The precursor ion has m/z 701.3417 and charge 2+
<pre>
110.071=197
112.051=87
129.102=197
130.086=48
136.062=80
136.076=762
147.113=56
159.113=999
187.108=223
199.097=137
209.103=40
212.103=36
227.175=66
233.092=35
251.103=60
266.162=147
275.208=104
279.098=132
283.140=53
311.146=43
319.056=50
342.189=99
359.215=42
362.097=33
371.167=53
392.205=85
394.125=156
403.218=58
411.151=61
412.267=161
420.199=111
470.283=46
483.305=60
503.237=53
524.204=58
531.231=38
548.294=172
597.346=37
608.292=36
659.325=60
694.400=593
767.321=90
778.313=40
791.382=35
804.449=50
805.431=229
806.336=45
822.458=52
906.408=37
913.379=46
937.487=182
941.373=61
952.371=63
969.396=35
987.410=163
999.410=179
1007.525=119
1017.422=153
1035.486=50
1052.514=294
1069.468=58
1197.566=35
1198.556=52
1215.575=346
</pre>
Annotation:
m/z 159.113: a2
m/z 136.076: imm. Y
m/z 694.400: y6
m/z 1215.575: y10
m/z 1052.514: y9
m/z 805.431: y7-17
m/z 187.108: b2
m/z 110.071: imm. H
m/z 129.102: y1-18
m/z 937.487: y8
m/z 548.294: internal PNAHK
m/z 412.267: y3
m/z 394.125: internal YDD
m/z 266.162: internal HK
m/z 279.098: internal YD
m/z 420.199: internal PNAH
m/z 275.208: y2
m/z 251.103: internal YD-28
m/z 483.305: y4
m/z 403.218: y7-17^2
m/z 147.113: y1
m/z 283.140: internal PNA
m/z 822.458: y7
m/z 1198.556: y10-17
m/z 1035.486: y9-17
m/z 130.086: y1-17
m/z 209.103: internal AH
m/z 597.346: y5
m/z 212.103: internal PN
m/z 608.292: y10^2
m/z 1197.566: y10-18
Match: SVYDDQPNAHKK
Match confidence: very high
Formula: C60H92N18O21
Calculated monoisotopic mass: 1400.6684 Da
Mass error: +0.3 ppm
Intensity explained: 71%
Bonds covered: 10 of 11
Source protein: Exocyst complex component 6 (EXOC6, Q8TAG9)
Organism: Homo sapiens

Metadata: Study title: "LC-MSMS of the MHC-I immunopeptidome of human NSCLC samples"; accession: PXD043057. The origin of the sample is Homo sapiens. Experimental condition: material: lung tumor tissue; clinical group: non-small cell lung carcinoma; extract: MHC class I immunoprecipitation (W6/32), eluted peptides. A protease was not used on the sample before the peptides were measured. Instrument: orbitrap.